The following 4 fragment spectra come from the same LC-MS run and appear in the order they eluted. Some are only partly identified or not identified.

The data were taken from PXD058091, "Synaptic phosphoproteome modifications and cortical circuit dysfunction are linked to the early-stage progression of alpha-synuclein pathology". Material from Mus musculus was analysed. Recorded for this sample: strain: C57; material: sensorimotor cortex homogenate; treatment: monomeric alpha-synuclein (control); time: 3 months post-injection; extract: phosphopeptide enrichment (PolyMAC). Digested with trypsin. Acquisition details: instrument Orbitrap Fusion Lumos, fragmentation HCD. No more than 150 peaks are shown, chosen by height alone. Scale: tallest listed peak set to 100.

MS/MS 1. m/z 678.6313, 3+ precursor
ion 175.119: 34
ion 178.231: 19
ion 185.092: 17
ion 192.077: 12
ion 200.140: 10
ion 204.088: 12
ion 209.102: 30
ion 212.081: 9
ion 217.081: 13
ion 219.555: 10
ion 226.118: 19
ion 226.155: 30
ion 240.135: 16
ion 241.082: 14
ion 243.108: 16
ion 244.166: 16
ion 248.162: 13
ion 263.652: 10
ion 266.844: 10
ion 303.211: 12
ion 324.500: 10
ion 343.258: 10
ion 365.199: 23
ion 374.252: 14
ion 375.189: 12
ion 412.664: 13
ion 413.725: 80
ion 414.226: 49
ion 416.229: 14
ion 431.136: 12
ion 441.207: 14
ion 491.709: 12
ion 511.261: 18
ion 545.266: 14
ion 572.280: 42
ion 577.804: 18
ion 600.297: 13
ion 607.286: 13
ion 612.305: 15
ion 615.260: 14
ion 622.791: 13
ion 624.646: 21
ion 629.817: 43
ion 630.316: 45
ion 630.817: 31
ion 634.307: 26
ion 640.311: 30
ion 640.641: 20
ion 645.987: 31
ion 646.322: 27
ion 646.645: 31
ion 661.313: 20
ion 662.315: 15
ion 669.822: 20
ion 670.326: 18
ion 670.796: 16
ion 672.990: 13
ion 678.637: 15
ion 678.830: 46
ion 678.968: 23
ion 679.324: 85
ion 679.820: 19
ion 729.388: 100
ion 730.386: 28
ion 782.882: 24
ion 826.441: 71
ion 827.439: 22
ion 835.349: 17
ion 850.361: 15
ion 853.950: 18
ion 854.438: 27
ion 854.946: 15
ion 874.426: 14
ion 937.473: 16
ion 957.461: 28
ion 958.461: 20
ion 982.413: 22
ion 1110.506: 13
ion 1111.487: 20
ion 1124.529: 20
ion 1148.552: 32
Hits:
1. VPTQQS[Phospho]EDDQPPEEAKR (tentative, 55%)
2. VPT[Phospho]QQSEDDQPPEEAKR (doubtful, 35%)
The site of the modification is ambiguous.
Source protein: 480-kDa ankyrinG (Ank3, W6PPR4)
What each peak is for the leading candidate:
  175.119 y1
  303.211 y2
  374.252 y3
  729.388 y6
  365.199 y6++
  826.441 y7
  413.725 y7++
  937.473 y8-NH3
  982.413 b9-H3PO4
  678.637 parent+++
  414.226 y7++ 13C
  678.968 parent+++ 13C
  730.386 y6 13C
  827.439 y7 13C

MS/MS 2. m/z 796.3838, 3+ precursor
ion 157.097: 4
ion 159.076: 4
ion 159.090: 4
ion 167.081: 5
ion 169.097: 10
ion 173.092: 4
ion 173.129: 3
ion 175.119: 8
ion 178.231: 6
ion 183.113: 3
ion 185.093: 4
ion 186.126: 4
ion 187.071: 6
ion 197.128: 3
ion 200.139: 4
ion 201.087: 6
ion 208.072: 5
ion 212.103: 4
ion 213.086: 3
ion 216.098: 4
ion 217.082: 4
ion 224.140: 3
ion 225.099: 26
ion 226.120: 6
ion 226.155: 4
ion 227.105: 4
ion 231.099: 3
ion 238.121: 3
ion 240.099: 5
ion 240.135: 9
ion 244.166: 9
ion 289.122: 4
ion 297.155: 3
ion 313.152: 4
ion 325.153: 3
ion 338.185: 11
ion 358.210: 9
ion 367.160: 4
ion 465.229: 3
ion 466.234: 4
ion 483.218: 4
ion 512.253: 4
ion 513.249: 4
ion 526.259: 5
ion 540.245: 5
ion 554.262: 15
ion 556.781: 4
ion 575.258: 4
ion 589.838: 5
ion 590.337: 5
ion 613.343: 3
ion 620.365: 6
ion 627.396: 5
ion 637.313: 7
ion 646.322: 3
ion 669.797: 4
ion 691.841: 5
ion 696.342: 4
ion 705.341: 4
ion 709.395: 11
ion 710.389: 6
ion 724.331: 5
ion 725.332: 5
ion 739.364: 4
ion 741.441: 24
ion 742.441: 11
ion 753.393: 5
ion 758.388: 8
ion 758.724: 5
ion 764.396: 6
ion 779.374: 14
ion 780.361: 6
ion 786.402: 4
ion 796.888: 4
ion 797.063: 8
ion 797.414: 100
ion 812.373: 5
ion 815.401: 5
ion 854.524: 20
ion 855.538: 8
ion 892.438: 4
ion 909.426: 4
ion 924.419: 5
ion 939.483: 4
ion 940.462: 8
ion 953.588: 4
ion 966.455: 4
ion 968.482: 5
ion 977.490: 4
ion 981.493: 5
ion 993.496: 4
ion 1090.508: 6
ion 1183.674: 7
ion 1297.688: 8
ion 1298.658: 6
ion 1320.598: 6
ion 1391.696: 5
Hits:
1. SHLGQNSSS[Phospho]LNGGDVINLRPNK (tentative, 45%)
2. SHLGQNSS[Phospho]SLNGGDVINLRPNK (doubtful, 30%)
3. SHLGQNS[Phospho]SSLNGGDVINLRPNK (doubtful, 15%)
The site of the modification is ambiguous.
Source protein: Ras-related protein Rab-23 (Rab23, P35288)
What each peak is for the leading candidate:
  358.210 y3
  627.396 y5
  741.441 y6
  854.524 y7
  953.588 y8
  225.099 b2
  338.185 b3
  637.313 b6
  724.331 b7
  993.496 b10-H3PO4
  554.262 b11-H3PO4++
  696.342 a7
  742.441 y6 13C

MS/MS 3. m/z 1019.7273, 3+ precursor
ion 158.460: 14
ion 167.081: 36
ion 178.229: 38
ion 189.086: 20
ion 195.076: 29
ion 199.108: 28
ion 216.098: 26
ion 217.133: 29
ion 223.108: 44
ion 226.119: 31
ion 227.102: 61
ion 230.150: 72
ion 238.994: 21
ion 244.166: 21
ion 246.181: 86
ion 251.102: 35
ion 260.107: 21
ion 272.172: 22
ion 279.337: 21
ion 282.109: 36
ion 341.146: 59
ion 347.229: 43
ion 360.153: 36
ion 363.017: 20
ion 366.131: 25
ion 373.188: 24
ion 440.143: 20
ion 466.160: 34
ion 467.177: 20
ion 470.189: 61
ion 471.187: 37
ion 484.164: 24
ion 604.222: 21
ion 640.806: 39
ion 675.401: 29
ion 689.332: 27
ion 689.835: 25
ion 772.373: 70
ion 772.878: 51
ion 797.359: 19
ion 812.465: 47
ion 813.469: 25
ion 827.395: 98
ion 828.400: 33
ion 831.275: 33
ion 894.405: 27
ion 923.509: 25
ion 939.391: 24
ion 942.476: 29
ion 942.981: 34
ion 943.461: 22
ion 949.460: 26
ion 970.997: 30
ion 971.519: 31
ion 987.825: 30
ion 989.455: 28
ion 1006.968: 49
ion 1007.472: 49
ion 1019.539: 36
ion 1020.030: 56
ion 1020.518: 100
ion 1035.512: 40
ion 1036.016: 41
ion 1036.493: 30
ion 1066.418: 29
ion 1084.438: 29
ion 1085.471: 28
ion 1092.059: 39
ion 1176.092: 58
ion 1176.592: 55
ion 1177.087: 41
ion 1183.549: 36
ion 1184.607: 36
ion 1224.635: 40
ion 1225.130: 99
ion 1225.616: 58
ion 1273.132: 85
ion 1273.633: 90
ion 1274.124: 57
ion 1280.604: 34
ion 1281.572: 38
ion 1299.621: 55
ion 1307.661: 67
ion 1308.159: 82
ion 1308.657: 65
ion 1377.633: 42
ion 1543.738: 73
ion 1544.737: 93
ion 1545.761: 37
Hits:
1. YSDTT[Phospho]DS[Phospho]DPENEPFDEDQHSQITKV (leaning, 70%)
2. YSDT[Phospho]TDS[Phospho]DPENEPFDEDQHSQITKV (doubtful, 10%)
3. YSDT[Phospho]T[Phospho]DSDPENEPFDEDQHSQITKV (doubtful, 5%)
The site of the modification is ambiguous.
Source protein: Phosphatidylinositol 3,4,5-trisphosphate 3-phosphatase and dual-specificity protein phosphatase PTEN (Pten, O08586)
What each peak is for the leading candidate:
  246.181 y2
  347.229 y3
  675.401 y6
  812.465 y7
  1184.607 y10
  1299.621 y11
  1543.738 y13
  772.373 y13++
  1006.968 y17++
  251.102 b2
  366.131 b3
  467.177 b4
  923.509 y8-NH3
  223.108 a2
  341.146 int. PEN
  360.153 int. PFD
  470.189 int. PENE
  604.222 int. PFDED
  772.878 y13++ 13C
  813.469 y7 13C
  1007.472 y17++ 13C
  1544.737 y13 13C

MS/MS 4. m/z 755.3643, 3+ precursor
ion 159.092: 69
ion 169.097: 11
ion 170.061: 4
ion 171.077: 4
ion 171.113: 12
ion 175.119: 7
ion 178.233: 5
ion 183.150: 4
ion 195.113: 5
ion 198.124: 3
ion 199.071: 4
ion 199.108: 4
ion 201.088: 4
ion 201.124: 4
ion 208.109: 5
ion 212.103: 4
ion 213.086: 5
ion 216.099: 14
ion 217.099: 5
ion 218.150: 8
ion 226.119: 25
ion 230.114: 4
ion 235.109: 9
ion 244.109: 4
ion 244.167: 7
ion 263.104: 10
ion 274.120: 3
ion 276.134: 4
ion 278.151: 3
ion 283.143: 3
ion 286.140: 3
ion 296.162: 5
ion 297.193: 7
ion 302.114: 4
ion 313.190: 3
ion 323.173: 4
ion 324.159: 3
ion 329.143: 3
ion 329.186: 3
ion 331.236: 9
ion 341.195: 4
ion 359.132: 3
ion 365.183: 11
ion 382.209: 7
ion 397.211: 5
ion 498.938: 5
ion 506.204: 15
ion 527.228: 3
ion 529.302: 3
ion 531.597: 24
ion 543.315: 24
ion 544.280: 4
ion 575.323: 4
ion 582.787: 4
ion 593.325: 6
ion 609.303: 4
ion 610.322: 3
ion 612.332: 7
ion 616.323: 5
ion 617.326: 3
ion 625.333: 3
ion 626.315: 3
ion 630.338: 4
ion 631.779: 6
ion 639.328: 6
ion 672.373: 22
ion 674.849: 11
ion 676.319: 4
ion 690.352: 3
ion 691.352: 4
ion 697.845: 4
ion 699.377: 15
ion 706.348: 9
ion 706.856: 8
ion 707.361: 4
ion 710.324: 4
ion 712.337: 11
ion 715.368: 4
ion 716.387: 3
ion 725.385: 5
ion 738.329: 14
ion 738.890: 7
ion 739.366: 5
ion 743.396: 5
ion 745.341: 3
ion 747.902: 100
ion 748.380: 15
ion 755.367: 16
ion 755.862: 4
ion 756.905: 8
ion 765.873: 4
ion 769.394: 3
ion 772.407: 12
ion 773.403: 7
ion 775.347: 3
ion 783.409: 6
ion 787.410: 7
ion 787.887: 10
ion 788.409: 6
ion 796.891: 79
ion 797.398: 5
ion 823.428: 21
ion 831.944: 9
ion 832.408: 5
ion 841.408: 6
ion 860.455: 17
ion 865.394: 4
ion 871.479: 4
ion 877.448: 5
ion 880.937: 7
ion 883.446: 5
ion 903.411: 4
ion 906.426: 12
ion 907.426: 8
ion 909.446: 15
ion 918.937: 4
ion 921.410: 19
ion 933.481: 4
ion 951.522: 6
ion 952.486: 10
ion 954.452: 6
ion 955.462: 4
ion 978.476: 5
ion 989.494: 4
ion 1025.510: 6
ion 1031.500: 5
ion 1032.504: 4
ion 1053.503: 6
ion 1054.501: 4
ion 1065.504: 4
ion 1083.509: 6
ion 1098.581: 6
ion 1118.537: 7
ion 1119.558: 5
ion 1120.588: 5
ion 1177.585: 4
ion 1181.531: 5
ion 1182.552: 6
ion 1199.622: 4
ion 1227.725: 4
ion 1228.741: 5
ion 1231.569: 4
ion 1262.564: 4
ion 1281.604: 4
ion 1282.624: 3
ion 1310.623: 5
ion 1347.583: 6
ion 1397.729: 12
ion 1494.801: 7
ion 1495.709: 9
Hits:
1. VAEQTFIKDDYLETLSS[Phospho]PK (tentative, 50%)
2. VAEQTFIKDDYLET[Phospho]LSSPK (doubtful, 25%)
3. VAEQTFIKDDYLETLS[Phospho]SPK (doubtful, 15%)
The site of the modification is ambiguous.
Source protein: SH3-containing GRB2-like protein 3-interacting protein 1 (Sgip1, Q8VD37)
What each peak is for the leading candidate:
  244.167 y2
  712.337 y6
  954.452 y8
  1347.583 y11
  738.329 y12++
  918.937 y15++
  171.113 b2
  676.319 b6
  1310.623 b11
  313.190 y3-H3PO4
  743.396 y7-H3PO4
  755.367 parent+++
  955.462 y8 13C
Probable co-eluting peptide: GPAVGIDLGTTYSC[Carbamidomethyl]VGVFQHGK (3+), giving b3 226.119, y3 341.195, b5 382.209, b7 610.322, y5 616.323, y8 871.479, y11 1281.604